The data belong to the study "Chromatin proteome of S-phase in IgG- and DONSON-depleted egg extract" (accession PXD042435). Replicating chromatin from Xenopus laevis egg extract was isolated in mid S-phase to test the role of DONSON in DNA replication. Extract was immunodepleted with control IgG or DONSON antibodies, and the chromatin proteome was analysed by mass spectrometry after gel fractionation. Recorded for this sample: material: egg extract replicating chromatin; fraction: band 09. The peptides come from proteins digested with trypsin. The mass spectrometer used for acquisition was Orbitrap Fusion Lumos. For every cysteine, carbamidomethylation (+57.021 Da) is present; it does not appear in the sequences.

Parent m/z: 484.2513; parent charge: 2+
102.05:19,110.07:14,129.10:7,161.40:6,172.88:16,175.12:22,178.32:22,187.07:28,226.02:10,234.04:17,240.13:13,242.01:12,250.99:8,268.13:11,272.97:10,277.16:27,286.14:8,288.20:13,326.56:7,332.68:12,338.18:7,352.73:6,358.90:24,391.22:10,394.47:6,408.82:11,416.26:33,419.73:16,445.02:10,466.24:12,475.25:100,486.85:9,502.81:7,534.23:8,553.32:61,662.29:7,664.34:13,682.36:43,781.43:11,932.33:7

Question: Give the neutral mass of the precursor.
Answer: Neutral mass: 966.488 Da; formula: (m/z − 1.00728) × 2.

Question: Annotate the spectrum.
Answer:
102.05 a(1)
110.07 immonium H
175.12 y(1)
187.07 b(2)
268.13 b(3)-H2O
277.16 y(4)^2+
286.14 b(3)
288.20 y(2)
332.68 y(5)-H2O^2+
391.22 y(6)^2+
416.26 y(3)
419.73 y(7)^2+
475.25 p-H2O^2+
534.23 b(5)-H2O
553.32 y(4)
662.29 b(6)-H2O
682.36 y(5)
781.43 y(6)

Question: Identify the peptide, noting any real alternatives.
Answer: EGVEHQLR
Reliability: 99%
Lower-ranked matches: none found